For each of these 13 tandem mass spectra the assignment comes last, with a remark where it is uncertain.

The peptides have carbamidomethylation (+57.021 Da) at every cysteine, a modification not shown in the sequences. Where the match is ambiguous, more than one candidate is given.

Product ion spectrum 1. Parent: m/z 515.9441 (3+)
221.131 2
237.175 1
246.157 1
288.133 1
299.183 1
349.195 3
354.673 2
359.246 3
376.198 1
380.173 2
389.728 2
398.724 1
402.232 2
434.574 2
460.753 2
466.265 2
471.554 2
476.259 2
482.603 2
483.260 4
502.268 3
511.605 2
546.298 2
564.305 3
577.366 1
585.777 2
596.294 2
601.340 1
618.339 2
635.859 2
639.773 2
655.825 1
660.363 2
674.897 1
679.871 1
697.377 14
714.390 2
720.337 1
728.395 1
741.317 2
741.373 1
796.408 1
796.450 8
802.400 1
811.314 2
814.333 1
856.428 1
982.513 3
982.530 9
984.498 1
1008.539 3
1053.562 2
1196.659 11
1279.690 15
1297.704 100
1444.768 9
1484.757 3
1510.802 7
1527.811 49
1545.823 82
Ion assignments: 246.157 = y2, 359.246 = y3, 697.377 = y6, 349.195 = y6²⁺, 796.450 = y7, 398.724 = y7²⁺, 982.513 = y8, 1196.659 = y9, 1297.704 = y10, 1444.768 = y11, 564.305 = b4, 483.260 = y8-NH3²⁺, 1279.690 = y10-H2O, 546.298 = b4-H2O, 585.777 = b9-NH3²⁺, 221.131 = a2, 1545.823 = precursor, 502.268 = TK[+86.0368]W internal, 601.340 = TK[+86.0368]WV internal
Best match: TFTK[+86.0368]WVNSHLAR (strong)
Mods: hydroxyisobutyrylation on K4 | Molecular formula: C71H108N20O19 | Theoretical neutral mass: 1544.8100 Da | Observed mass: 1544.810 Da | Order not fixed by the main ion series: N7-H9, A11-R12

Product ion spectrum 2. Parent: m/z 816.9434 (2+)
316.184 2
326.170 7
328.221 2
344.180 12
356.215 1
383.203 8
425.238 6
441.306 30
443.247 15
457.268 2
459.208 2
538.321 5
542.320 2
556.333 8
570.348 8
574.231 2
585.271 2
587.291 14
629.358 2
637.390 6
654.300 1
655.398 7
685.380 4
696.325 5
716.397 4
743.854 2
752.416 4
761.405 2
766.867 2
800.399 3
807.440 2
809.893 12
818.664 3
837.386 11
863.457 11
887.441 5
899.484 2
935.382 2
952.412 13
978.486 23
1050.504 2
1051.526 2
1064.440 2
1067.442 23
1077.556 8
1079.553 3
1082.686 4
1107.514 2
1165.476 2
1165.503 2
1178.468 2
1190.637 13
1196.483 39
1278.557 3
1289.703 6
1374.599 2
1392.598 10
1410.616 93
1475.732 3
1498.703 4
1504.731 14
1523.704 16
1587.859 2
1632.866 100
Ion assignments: 542.320 = y5, 629.358 = y6, 716.397 = y7, 863.457 = y8, 978.486 = y9, 1077.556 = y10, 1190.637 = y11, 1289.703 = y12, 752.416 = y13²⁺, 344.180 = b2, 443.247 = b3, 556.333 = b4, 655.398 = b5, 326.170 = b2-H2O, 425.238 = b3-H2O, 538.321 = b4-H2O, 637.390 = b5-H2O, 899.484 = b7-H2O, 316.184 = a2, 1632.866 = precursor
Best match: EK[+86.0368]VIVDFSSPNIAK (strong)
Mods: hydroxyisobutyrylation on K2 | Molecular formula: C74H121N17O24 | Theoretical neutral mass: 1631.8770 Da | Observed mass: 1631.872 Da | Order not fixed by the main ion series: P10-K14

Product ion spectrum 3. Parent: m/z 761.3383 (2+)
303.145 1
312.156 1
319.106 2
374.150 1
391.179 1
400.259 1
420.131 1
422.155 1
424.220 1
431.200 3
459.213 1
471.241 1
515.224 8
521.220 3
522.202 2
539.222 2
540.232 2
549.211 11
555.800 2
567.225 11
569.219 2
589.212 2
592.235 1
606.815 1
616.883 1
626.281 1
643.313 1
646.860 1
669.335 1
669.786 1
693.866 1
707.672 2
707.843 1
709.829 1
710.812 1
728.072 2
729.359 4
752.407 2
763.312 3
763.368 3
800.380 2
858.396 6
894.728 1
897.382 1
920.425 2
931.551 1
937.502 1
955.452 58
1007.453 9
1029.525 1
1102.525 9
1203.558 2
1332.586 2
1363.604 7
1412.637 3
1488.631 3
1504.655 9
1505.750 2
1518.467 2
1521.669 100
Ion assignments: 303.145 = y2, 515.224 = y4, 729.359 = y5, 858.396 = y6, 955.452 = y7, 1102.525 = y8, 1203.558 = y9, 1363.604 = y10, 710.812 = y11²⁺, 319.106 = b3, 567.225 = b5, 1007.453 = b8, 549.211 = b5-H2O, 1521.669 = precursor, 800.380 = PEK[+86.0368]PDF internal
Best match: TGCTFPEK[+86.0368]PDFH (strong)
Mods: hydroxyisobutyrylation on K8 | Molecular formula: C68H96N16O22S | Theoretical neutral mass: 1520.6606 Da | Observed mass: 1520.662 Da | Order not fixed by the main ion series: P9-D10, F11-H12

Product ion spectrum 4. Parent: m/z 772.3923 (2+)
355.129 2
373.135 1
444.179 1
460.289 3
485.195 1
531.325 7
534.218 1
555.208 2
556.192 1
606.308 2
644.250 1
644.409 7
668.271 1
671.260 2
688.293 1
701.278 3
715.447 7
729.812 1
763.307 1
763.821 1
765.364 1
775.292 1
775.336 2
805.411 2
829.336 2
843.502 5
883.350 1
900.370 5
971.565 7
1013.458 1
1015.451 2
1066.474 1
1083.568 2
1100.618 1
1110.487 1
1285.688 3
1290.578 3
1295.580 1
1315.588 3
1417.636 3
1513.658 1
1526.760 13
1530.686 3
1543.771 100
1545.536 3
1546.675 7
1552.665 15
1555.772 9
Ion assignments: 460.289 = y3, 531.325 = y4, 644.409 = y5, 715.447 = y6, 843.502 = y7, 971.565 = y8, 1100.618 = y9, 1285.688 = y11, 373.135 = b3, 444.179 = b4, 701.278 = b6, 829.336 = b7, 900.370 = b8, 1013.458 = b9, 1083.568 = y9-NH3, 355.129 = b3-H2O, 555.208 = b5-H2O, 556.192 = b5-NH3, 883.350 = b8-NH3, 1066.474 = b10-H2O, 1543.771 = precursor
Best match: EENAEQQALAAK[+86.0368]R (strong)
Mods: hydroxyisobutyrylation on K12 | Molecular formula: C63H106N20O25 | Theoretical neutral mass: 1542.7638 Da | Observed mass: 1542.770 Da | Order not fixed by the main ion series: A11-R13

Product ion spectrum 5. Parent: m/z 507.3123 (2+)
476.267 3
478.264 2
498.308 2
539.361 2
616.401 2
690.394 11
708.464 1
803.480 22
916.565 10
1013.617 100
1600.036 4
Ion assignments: 476.267 = y4, 690.394 = y5, 803.480 = y6, 916.565 = y7, 708.464 = b6, 498.308 = precursor-H2O²⁺, 1013.617 = precursor
Best match: PLLK[+86.0368]AVMR (strong)
Mods: hydroxyisobutyrylation on K4 | Molecular formula: C46H84N12O11S | Theoretical neutral mass: 1012.6103 Da | Observed mass: 1012.610 Da | Order not fixed by the main ion series: A5-V6, M7-R8

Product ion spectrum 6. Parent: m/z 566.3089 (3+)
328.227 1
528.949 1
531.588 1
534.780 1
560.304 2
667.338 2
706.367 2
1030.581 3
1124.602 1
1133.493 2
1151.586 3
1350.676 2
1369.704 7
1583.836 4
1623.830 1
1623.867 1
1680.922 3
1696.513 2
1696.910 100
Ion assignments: 1030.581 = y10, 1369.704 = y13, 1583.836 = y14, 328.227 = b2, 667.338 = b5, 1350.676 = b12, 560.304 = precursor-H2O³⁺, 1696.910 = precursor
Best match: IK[+86.0368]SDHPGISITDLSK (weak)
Observed mass: 1695.905 Da

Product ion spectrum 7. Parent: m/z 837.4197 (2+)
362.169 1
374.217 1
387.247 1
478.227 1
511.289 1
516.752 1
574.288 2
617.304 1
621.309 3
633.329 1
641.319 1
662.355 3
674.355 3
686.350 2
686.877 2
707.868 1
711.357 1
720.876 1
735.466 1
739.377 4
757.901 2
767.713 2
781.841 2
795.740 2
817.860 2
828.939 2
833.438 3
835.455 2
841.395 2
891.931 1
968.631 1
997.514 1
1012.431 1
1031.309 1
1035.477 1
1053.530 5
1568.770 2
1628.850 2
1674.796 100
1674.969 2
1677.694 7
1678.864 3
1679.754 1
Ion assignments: 374.217 = y3, 833.438 = y8, 1053.530 = y10, 707.868 = y12²⁺, 621.309 = b4, 841.395 = b6, 1012.431 = b8-NH3
Best match: CVFK[+86.0368]GYSTTGLAQR (weak)
Observed mass: 1672.825 Da

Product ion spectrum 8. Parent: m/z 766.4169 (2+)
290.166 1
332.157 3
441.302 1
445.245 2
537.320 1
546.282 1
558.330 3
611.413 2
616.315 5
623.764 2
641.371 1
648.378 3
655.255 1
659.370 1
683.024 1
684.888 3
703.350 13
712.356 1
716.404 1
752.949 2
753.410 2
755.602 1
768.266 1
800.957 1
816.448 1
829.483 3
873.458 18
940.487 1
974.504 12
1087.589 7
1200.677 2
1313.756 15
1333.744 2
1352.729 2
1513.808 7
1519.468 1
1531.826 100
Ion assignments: 616.315 = y5, 703.350 = y6, 873.458 = y8, 974.504 = y9, 1087.589 = y10, 1200.677 = y11, 1313.756 = y12, 332.157 = b2, 445.245 = b3, 558.330 = b4, 659.370 = b5, 716.404 = b6, 829.483 = b7, 648.378 = y12-H2O²⁺, 641.371 = b5-H2O, 1531.826 = precursor
Best match: W[+31.9898]LLLTGISAQQNR (strong)
Mods: dioxidation on W1 | Molecular formula: C67H110N20O21 | Theoretical neutral mass: 1530.8154 Da | Observed mass: 1530.819 Da | Order not fixed by the main ion series: A9-R13

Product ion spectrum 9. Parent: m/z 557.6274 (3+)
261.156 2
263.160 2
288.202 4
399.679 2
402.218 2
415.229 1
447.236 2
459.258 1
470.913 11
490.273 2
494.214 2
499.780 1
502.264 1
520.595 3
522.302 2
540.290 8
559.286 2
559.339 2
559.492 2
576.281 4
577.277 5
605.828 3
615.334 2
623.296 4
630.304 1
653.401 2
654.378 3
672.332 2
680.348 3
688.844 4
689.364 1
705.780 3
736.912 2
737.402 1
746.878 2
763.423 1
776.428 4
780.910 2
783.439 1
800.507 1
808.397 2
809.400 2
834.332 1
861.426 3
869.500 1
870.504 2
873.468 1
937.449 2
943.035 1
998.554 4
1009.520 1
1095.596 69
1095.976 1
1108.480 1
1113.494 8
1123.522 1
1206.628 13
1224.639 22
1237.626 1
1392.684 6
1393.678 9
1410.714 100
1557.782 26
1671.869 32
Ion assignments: 288.202 = y2, 540.290 = y4, 998.554 = y7, 499.780 = y7²⁺, 1095.596 = y8, 1224.639 = y9, 1410.714 = y10, 470.913 = y10³⁺, 1557.782 = y11, 261.156 = b2, 447.236 = b3, 576.281 = b4, 1206.628 = y9-H2O, 1392.684 = y10-H2O, 1393.678 = y10-NH3, 808.397 = PMK[+86.0368]IHD internal
Best match: LFWEPMK[+86.0368]IHDIR (strong)
Mods: hydroxyisobutyrylation on K7 | Molecular formula: C79H119N19O19S | Theoretical neutral mass: 1669.8650 Da | Observed mass: 1669.860 Da | Order not fixed by the main ion series: M6-I8, H9-D10, I11-R12

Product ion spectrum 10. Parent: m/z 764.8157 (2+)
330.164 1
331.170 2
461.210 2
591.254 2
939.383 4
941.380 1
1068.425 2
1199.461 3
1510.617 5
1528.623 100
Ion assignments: 939.383 = y8, 1068.425 = y9, 1199.461 = y10, 330.164 = b2, 461.210 = b3, 1528.623 = precursor
Best match: K[+72.0211]EMESCTSEAER (weak)
Observed mass: 1527.617 Da

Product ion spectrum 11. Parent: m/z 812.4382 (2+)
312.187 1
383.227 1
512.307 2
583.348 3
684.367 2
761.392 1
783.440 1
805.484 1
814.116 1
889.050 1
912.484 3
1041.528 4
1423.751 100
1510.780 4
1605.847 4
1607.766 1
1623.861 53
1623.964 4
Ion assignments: 684.367 = y6, 783.440 = y7, 912.484 = y8, 1041.528 = y9, 1423.751 = y12, 1510.780 = y13, 512.307 = b4, 583.348 = b5, 1623.861 = precursor, 383.227 = PK[+86.0368]A internal
Best match: LSPK[+86.0368]AEEVATFFAK (strong)
Mods: hydroxyisobutyrylation on K4 | Molecular formula: C76H118N16O23 | Theoretical neutral mass: 1622.8556 Da | Observed mass: 1622.862 Da | Order not fixed by the main ion series: P3-K4, A9-K14

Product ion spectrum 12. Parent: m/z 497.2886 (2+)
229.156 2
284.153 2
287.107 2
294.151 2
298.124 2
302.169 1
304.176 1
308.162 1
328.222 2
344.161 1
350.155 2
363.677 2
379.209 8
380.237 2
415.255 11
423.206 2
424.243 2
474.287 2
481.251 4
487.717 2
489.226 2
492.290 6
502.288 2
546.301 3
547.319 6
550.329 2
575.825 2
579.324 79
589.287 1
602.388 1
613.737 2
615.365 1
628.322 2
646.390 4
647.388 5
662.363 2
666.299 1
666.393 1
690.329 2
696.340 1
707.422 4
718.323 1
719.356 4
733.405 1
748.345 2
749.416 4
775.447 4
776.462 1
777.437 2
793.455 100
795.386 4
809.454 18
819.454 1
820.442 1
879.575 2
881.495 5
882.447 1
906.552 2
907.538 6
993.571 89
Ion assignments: 379.209 = y3, 492.290 = y4, 579.324 = y5, 793.455 = y6, 906.552 = y7, 415.255 = b3, 502.288 = b4, 615.365 = b5, 819.454 = b7, 304.176 = y2-H2O, 775.447 = y6-H2O, 993.571 = precursor, 302.169 = K[+86.0368]S internal, 328.222 = LK[+86.0368] internal
Best match: SLK[+86.0368]SLGFR (strong)
Mods: hydroxyisobutyrylation on K3 | Molecular formula: C45H76N12O13 | Theoretical neutral mass: 992.5655 Da | Observed mass: 992.563 Da | Order not fixed by the main ion series: G6-F7

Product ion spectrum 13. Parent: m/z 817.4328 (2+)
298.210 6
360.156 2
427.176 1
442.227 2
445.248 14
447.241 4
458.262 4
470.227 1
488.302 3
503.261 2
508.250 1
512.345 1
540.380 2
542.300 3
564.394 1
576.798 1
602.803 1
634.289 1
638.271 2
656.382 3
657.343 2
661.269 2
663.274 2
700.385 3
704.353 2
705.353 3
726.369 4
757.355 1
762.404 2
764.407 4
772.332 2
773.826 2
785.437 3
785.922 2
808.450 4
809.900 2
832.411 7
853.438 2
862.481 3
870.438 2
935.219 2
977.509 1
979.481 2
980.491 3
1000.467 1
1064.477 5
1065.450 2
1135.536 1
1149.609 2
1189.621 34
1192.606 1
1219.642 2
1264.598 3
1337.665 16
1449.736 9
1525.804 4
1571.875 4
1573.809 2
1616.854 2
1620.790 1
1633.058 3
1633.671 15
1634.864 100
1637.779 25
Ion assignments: 704.353 = y5, 832.411 = y6, 979.481 = y7, 1189.621 = y9, 1449.736 = y11, 298.210 = b3, 445.248 = b4, 542.300 = b5, 785.437 = precursor-CH4SO²⁺
Best match: IALM[+15.9949]PLFQAEK[+86.0368]DR (strong)
Mods: oxidation on M4 and hydroxyisobutyrylation on K11 | Molecular formula: C73H120N18O22S | Theoretical neutral mass: 1632.8545 Da | Observed mass: 1632.851 Da | Order not fixed by the main ion series: I1-A2, A9-R13

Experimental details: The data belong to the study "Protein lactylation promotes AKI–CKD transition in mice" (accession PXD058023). Species of origin: Mus musculus. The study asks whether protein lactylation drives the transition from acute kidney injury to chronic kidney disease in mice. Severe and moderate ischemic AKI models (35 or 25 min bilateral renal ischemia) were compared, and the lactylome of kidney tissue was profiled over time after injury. The proteins had been digested by trypsin. Data were collected on timsTOF Pro. Fragments with a clear isotope pattern were recalculated as singly charged ions.